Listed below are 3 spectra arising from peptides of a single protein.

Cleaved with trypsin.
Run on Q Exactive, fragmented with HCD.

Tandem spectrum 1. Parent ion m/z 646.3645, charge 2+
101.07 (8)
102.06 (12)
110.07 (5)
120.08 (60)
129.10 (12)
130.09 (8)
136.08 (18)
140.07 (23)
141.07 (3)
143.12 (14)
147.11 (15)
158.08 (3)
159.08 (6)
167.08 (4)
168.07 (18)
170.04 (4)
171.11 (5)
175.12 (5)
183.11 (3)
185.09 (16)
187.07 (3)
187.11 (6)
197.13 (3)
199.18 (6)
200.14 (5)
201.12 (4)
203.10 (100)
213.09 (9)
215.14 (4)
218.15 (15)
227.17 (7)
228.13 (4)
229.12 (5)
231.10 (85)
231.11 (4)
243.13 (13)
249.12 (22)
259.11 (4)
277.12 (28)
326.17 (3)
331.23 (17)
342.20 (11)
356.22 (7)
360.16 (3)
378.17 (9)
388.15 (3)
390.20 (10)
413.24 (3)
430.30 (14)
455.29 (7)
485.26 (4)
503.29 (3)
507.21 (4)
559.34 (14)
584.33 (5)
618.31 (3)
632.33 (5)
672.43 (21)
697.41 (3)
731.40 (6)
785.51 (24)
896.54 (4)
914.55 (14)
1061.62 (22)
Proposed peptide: TEFELLEVLAK
Estimated confidence: 90%
Could also be: -
Ions assigned: 147.11 (y1) | 218.15 (y2) | 331.23 (y3) | 430.30 (y4) | 559.34 (y5) | 672.43 (y6) | 785.51 (y7) | 914.55 (y8) | 1061.62 (y9) | 231.10 (b2) | 378.17 (b3) | 507.21 (b4) | 129.10 (y1-H2O) | 130.09 (y1-NH3) | 200.14 (y2-H2O) | 201.12 (y2-NH3) | 896.54 (y8-H2O) | 213.09 (b2-H2O) | 360.16 (b3-H2O) | 203.10 (a2) | 199.18 (internal-LL-CO) | 215.14 (internal-EL-CO) | 227.17 (internal-LL) | 229.12 (internal-EV) | 243.13 (internal-EL) | 249.12 (internal-EF-CO) | 259.11 (internal-EF-H2O) | 277.12 (internal-EF) | 342.20 (internal-LEV) | 356.22 (internal-ELL) | 390.20 (internal-FEL) | 413.24 (internal-EVLA) | 455.29 (internal-LLEV) | 485.26 (internal-ELLE) | 503.29 (internal-FELL) | 102.06 (immonium E) | 120.08 (immonium F)

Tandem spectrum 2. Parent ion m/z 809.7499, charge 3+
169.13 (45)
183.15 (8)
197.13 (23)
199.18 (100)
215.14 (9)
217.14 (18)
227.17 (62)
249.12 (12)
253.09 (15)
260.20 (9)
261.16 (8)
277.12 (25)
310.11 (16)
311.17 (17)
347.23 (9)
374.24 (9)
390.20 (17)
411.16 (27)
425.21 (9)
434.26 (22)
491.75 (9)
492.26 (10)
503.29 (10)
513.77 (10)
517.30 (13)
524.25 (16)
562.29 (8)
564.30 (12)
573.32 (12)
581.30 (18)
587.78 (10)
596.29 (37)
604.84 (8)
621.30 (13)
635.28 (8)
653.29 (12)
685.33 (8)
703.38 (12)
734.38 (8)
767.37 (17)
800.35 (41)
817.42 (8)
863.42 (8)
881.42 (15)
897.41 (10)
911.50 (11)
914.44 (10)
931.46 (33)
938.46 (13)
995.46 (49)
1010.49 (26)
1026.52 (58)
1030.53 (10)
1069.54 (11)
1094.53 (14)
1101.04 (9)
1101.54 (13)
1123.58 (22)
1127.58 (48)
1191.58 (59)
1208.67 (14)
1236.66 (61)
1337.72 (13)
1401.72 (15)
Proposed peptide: LLFELTGHDPLPVNNWM[Oxidation]SSLK
Estimated confidence: 99%
Could also be: -
Ions assigned: 260.20 (y2) | 347.23 (y3) | 434.26 (y4) | 581.30 (y5) | 767.37 (y6) | 881.42 (y7) | 995.46 (y8) | 1094.53 (y9) | 1191.58 (y10) | 596.29 (y10(2+)) | 1401.72 (y12) | 1101.04 (y19(2+)) | 227.17 (b2) | 374.24 (b3) | 503.29 (b4) | 911.50 (b8) | 1026.52 (b9) | 513.77 (b9(2+)) | 1123.58 (b10) | 562.29 (b10(2+)) | 1236.66 (b11) | 517.30 (y5-CH4SO) | 703.38 (y6-CH4SO) | 817.42 (y7-CH4SO) | 931.46 (y8-CH4SO) | 1030.53 (y9-CH4SO) | 1127.58 (y10-CH4SO) | 564.30 (y10-CH4SO(2+)) | 587.78 (y10-NH3(2+)) | 1337.72 (y12-CH4SO) | 199.18 (a2) | 1208.67 (a11) | 169.13 (internal-PV-CO) | 197.13 (internal-PV) | 215.14 (internal-LT) | 249.12 (internal-FE-CO) | 253.09 (internal-HD) | 261.16 (internal-LF) | 277.12 (internal-FE) | 310.11 (internal-GHD) | 311.17 (internal-PVN) | 390.20 (internal-LFE) | 411.16 (internal-TGHD) | 425.21 (internal-PVNN) | 1101.54 (y19(2+) 13C)

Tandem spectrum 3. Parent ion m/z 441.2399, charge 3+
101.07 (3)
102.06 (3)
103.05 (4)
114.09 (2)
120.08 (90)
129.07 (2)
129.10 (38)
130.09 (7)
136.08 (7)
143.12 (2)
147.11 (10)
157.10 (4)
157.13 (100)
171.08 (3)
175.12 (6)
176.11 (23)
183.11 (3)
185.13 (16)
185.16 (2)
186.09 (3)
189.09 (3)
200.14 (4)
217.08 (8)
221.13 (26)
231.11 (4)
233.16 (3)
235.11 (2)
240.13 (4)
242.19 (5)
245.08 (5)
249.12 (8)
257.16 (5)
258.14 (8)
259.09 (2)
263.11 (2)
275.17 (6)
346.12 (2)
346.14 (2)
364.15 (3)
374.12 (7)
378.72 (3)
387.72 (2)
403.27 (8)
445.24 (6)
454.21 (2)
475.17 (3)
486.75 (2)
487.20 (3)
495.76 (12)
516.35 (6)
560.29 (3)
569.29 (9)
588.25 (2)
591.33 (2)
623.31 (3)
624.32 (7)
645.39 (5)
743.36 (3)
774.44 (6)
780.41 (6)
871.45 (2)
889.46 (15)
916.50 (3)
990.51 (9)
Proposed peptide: AIFTDEELKQK
Estimated confidence: 99%
Could also be: -
Ions assigned: 147.11 (y1) | 275.17 (y2) | 403.27 (y3) | 516.35 (y4) | 645.39 (y5) | 774.44 (y6) | 387.72 (y6(2+)) | 889.46 (y7) | 445.24 (y7(2+)) | 990.51 (y8) | 495.76 (y8(2+)) | 569.29 (y9(2+)) | 185.13 (b2) | 129.10 (y1-H2O) | 130.09 (y1-NH3) | 257.16 (y2-H2O) | 258.14 (y2-NH3) | 378.72 (y6-H2O(2+)) | 871.45 (y7-H2O) | 486.75 (y8-H2O(2+)) | 560.29 (y9-H2O(2+)) | 157.13 (a2) | 189.09 (internal-TD-CO) | 217.08 (internal-TD) | 221.13 (internal-FT-CO) | 231.11 (internal-FT-H2O) | 242.19 (internal-LK) | 245.08 (internal-DE) | 249.12 (internal-FT) | 259.09 (internal-EE) | 346.12 (internal-TDE) | 346.14 (internal-FTD-H2O) | 364.15 (internal-FTD) | 374.12 (internal-DEE) | 475.17 (internal-TDEE) | 487.20 (internal-DEEL) | 101.07 (immonium Q) | 102.06 (immonium E) | 120.08 (immonium F)

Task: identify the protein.
Threonine synthase (Cthe_1381, A3DF84, Acetivibrio thermocellus).

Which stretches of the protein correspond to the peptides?
AIFTDEELKQK (206-216), LLFELTGHDPLPVNNWMSSLK (333-353), TEFELLEVLAK (450-460).

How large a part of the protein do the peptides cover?
Of 499 residues, they cover 43 (9%).